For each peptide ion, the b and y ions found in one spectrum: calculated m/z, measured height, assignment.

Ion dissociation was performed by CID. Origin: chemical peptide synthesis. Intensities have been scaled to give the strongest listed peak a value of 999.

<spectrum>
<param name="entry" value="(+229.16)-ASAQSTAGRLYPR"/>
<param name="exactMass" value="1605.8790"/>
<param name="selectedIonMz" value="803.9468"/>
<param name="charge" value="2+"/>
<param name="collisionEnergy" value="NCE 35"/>
<mz>272.172 301.207 388.239 435.235 459.276 530.291 548.319 574.812 586.833 587.335 610.331 653.847 668.365 674.367 704.420 716.891 761.442 775.415 832.479 846.452 903.473 933.526 1020.559 1059.574 1148.617 1172.658 1306.686 1335.722 1432.775</mz>
<i>187 250 187 125 250 375 312 62 250 437 125 312 999 250 125 874 125 312 125 187 125 125 125 312 125 125 125 375 250</i>
<assignment>"y2" "b1" "b2" "y3" "b3" "b9(2+)" "y4" "y10(2+)" "b10(2+)" "b4" "y11(2+)" "y12(2+)" "b11(2+)" "b5" "y5" "b12(2+)" "y6" "b6" "y7" "b7" "b8" "y8" "y9" "b9" "y10" "b10" "y12" "b11" "b12"</assignment>
</spectrum>

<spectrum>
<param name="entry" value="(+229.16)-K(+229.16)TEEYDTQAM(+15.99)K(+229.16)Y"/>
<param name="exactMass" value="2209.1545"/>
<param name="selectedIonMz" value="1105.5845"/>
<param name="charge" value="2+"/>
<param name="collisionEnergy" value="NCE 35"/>
<mz>587.428 817.518 946.561 986.518 1015.048 1224.651 1264.608</mz>
<i>100 100 200 599 400 999 100</i>
<assignment>"b1" "b3" "b4" "y6" "b11(2+)" "b6" "y8"</assignment>
</spectrum>

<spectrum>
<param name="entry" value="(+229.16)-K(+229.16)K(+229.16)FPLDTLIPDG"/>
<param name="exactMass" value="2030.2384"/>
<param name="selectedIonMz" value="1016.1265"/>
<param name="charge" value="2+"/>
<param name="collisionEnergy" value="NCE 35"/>
<mz>587.428 708.963 759.487 816.029 872.571 921.097 940.499 944.686 978.610 1091.754 1416.918 1631.050 1744.134</mz>
<i>20 999 280 789 869 20 40 20 220 40 20 10 30</i>
<assignment>"b1" "b6(2+)" "b7(2+)" "b8(2+)" "b9(2+)" "b10(2+)" "y9" "b2" "b11(2+)" "b3" "b6" "b8" "b9"</assignment>
</spectrum>

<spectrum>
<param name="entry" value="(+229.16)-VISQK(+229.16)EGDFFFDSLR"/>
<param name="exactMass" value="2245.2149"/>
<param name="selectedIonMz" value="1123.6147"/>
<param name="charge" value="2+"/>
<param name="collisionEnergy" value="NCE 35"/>
<mz>329.239 375.235 442.323 490.262 529.355 637.330 657.413 658.385 731.919 784.399 795.412 805.453 859.441 878.987 902.957 931.467 936.501 959.499 980.017 1014.671 1036.559 1046.494 1103.516 1143.714 1200.735 1232.558 1315.762 1462.831 1589.816 1609.899 1717.875 1756.967 1804.907 1871.994 1917.991 1959.026</mz>
<i>40 250 70 20 20 40 30 120 20 50 40 40 20 40 100 999 220 150 110 140 100 130 220 190 50 90 959 40 50 50 30 20 90 330 80 10</i>
<assignment>"b1" "y3" "b2" "y4" "b3" "y5" "b4" "b8(2+)" "b9(2+)" "y6" "y11(2+)" "b10(2+)" "y12(2+)" "b11(2+)" "y13(2+)" "y7" "b12(2+)" "y14(2+)" "b13(2+)" "b5" "b14(2+)" "y8" "y9" "b6" "b7" "y10" "b8" "b9" "y11" "b10" "y12" "b11" "y13" "b12" "y14" "b13"</assignment>
</spectrum>

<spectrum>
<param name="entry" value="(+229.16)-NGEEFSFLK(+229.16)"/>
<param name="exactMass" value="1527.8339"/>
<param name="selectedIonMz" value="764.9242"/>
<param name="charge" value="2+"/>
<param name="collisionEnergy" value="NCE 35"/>
<mz>344.213 376.276 401.235 489.360 530.277 636.428 659.320 723.460 806.388 870.529 893.420 999.571 1040.489 1128.614 1153.573 1185.635</mz>
<i>240 999 130 390 589 340 719 529 330 639 270 490 310 70 450 290</i>
<assignment>"b1" "y1" "b2" "y2" "b3" "y3" "b4" "y4" "b5" "y5" "b6" "y6" "b7" "y7" "b8" "y8"</assignment>
</spectrum>

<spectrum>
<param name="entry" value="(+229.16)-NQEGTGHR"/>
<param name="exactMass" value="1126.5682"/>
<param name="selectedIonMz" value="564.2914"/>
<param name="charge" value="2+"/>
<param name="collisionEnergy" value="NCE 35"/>
<mz>175.119 235.627 312.178 328.659 344.213 369.199 392.688 470.247 472.272 477.236 527.268 601.314 656.311 658.336 759.383 784.370 816.405 953.464</mz>
<i>340 10 80 10 310 90 10 90 380 420 999 799 170 150 290 270 470 999</i>
<assignment>"y1" "y4(2+)" "y2" "y6(2+)" "b1" "y3" "y7(2+)" "y4" "b2" "b7(2+)" "y5" "b3" "y6" "b4" "b5" "y7" "b6" "b7"</assignment>
</spectrum>

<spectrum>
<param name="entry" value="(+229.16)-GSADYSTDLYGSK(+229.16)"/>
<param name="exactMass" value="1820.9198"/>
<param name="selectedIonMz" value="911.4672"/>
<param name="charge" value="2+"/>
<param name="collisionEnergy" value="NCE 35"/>
<mz>287.192 374.224 376.276 445.261 463.308 520.329 560.288 683.393 723.351 724.859 796.477 810.383 1012.551 1026.458 1099.583 1139.542 1262.647 1302.605 1359.627 1377.674 1446.659 1448.711 1535.743</mz>
<i>25 74 99 86 123 308 999 259 160 49 987 86 99 950 197 197 715 148 62 62 49 49 37</i>
<assignment>"b1" "b2" "y1" "b3" "y2" "y3" "b4" "y4" "b5" "y11(2+)" "y5" "b6" "y7" "b8" "y8" "b9" "y9" "b10" "b11" "y10" "b12" "y11" "y12"</assignment>
</spectrum>

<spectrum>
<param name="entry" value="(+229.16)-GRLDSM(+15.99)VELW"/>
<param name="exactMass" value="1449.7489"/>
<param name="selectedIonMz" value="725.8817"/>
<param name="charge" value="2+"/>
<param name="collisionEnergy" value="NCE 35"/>
<mz>318.181 379.722 443.293 453.239 502.773 567.295 582.790 623.837 671.404 758.436 780.360 905.471 1004.540 1133.582 1246.666</mz>
<i>40 10 20 30 60 929 10 999 300 10 30 10 30 80 40</i>
<assignment>"y2" "b5(2+)" "b2" "b6(2+)" "b7(2+)" "b8(2+)" "y9(2+)" "b9(2+)" "b4" "b5" "y6" "b6" "b7" "b8" "b9"</assignment>
</spectrum>

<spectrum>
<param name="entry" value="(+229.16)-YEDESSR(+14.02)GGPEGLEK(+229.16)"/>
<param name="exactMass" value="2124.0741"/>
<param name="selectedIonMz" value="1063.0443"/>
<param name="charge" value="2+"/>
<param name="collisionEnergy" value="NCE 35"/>
<mz>376.276 393.234 505.318 522.276 593.343 618.402 637.303 661.315 675.424 680.375 725.836 744.896 754.347 766.346 802.410 804.466 810.889 853.378 866.931 875.410 901.519 940.410 958.541 1015.562 1110.526 1167.548 1185.679 1224.569 1272.711 1321.622 1359.743 1450.665 1488.786 1507.686 1603.812 1620.770 1732.855 1749.813</mz>
<i>180 50 120 130 10 20 649 20 490 180 130 999 20 160 260 20 30 70 40 210 170 70 160 430 110 70 40 60 40 30 90 480 270 20 70 50 50 170</i>
<assignment>"y1" "b1" "y2" "b2" "y9(2+)" "y3" "b3" "b10(2+)" "y4" "y11(2+)" "b11(2+)" "y12(2+)" "b12(2+)" "b4" "y13(2+)" "y5" "b13(2+)" "b5" "y14(2+)" "b14(2+)" "y6" "b6" "y7" "y8" "b7" "b8" "y9" "b9" "y10" "b10" "y11" "b11" "y12" "b12" "y13" "b13" "y14" "b14"</assignment>
</spectrum>

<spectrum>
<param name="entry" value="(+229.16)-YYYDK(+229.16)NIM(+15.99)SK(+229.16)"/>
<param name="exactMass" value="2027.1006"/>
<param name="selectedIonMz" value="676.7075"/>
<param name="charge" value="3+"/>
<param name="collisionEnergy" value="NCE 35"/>
<mz>597.868 655.381 709.890 818.444 834.387</mz>
<i>80 999 20 10 60</i>
<assignment>"y6(2+)" "y7(2+)" "b7(2+)" "y9(2+)" "b4"</assignment>
</spectrum>

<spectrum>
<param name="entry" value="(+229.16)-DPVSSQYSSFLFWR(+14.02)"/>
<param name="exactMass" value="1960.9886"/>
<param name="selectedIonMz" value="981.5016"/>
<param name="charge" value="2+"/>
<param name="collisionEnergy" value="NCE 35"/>
<mz>345.197 375.214 442.250 522.282 541.318 560.285 628.350 635.366 667.830 711.346 715.382 760.880 782.435 809.407 843.441 869.467 956.499 1006.504 1093.536 1119.562 1180.568 1247.621 1327.637 1334.653 1421.685 1440.721 1520.753 1587.789 1617.806 1773.869</mz>
<i>669 30 70 50 200 10 100 70 10 110 90 50 70 140 240 120 240 130 70 230 60 130 100 220 320 160 30 170 999 50</i>
<assignment>"b1" "y2" "b2" "y3" "b3" "y8(2+)" "b4" "y4" "y10(2+)" "y11(2+)" "b5" "y12(2+)" "y5" "y13(2+)" "b6" "y6" "y7" "b7" "b8" "y8" "b9" "y9" "b10" "y10" "y11" "b11" "y12" "b12" "y13" "b13"</assignment>
</spectrum>